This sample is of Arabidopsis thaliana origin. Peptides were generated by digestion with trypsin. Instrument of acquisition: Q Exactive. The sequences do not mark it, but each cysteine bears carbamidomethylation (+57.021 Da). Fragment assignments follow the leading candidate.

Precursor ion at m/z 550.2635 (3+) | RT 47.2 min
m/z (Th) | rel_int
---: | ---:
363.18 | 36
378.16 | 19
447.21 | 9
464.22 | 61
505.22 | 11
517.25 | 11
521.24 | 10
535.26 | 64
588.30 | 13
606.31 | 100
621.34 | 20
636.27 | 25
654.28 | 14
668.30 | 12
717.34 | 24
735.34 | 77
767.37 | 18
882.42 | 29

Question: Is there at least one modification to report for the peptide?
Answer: Negative.

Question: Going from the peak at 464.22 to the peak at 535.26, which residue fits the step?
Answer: Taking the difference yields 71.04, in agreement with alanine (A), residue mass 71.04.

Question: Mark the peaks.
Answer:
  363.18 y3+
  464.22 y4+
  535.26 y5+
  606.31 y6+
  735.34 y7+
  882.42 y8+
  654.28 b5+
  767.37 b6+
  447.21 y4-NH3+
  517.25 y5-H2O+
  588.30 y6-H2O+
  717.34 y7-H2O+
  521.24 b4-H2O+
  636.27 b5-H2O+
  378.16 internal-VYD

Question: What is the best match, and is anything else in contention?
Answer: EFVYDLFEAATGMR
Match confidence: 99%